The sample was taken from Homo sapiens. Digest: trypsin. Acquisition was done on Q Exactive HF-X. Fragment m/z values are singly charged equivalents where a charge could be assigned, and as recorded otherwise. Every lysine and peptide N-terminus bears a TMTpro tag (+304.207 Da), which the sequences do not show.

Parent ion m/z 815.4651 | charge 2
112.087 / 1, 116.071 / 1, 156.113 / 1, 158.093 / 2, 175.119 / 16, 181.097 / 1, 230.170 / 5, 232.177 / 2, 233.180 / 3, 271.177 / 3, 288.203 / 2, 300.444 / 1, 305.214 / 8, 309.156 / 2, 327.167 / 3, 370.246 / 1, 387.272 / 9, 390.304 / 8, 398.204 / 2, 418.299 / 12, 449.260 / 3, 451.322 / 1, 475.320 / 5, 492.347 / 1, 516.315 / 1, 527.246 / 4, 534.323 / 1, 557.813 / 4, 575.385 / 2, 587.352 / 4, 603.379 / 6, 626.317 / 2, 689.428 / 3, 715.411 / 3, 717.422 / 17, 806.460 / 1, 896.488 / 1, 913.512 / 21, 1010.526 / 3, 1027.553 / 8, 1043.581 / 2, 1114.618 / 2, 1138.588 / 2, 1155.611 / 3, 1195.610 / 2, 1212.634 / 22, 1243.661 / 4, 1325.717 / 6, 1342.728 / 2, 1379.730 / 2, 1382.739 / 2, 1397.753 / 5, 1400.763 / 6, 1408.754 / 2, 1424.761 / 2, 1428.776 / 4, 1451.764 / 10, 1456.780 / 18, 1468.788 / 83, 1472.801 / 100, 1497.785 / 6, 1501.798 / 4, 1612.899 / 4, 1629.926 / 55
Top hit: LGQNPTQAEVLR
Assignment confidence: 0.99
Modifications: only the fixed ones | Molecular formula: C64[13C]7H121N19[15N]2O22 | Monoisotopic mass: 1628.9171 Da | Share of listed intensity explained: 46% | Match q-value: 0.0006 | From protein: Myosin light chain 3 (MYL3, P08590) | Protein's organism: Homo sapiens | Cleavage: one end was not made by the enzyme | Residues whose order the peaks leave open: P5-T6
Fragment annotation: 112.087 imm R-NH3, 158.093 y1-NH3+, 175.119 y1+, 271.177 y2-NH3+, 288.203 y2+, 305.214 whole tag, 309.156 internal PTQ-H2O, 327.167 internal PTQ, 370.246 y3-NH3+, 387.272 y3+, 390.304 a1+, 398.204 internal PTQA, 418.299 b1+, 475.320 b2+, 516.315 y4+, 527.246 internal PTQAE, 575.385 a3+, 587.352 y5+, 603.379 b3+, 626.317 internal PTQAEV, 689.428 a4+, 715.411 y6+, 717.422 b4+, 806.460 precursor-H2O++, 896.488 y8-NH3+, 913.512 y8+, 1010.526 y9-NH3+, 1027.553 y9+, 1043.581 b7+, 1114.618 b8+, 1138.588 y10-NH3+, 1155.611 y10+, 1195.610 y11-NH3+, 1212.634 y11+, 1243.661 b9+, 1342.728 b10+, 1629.926 precursor+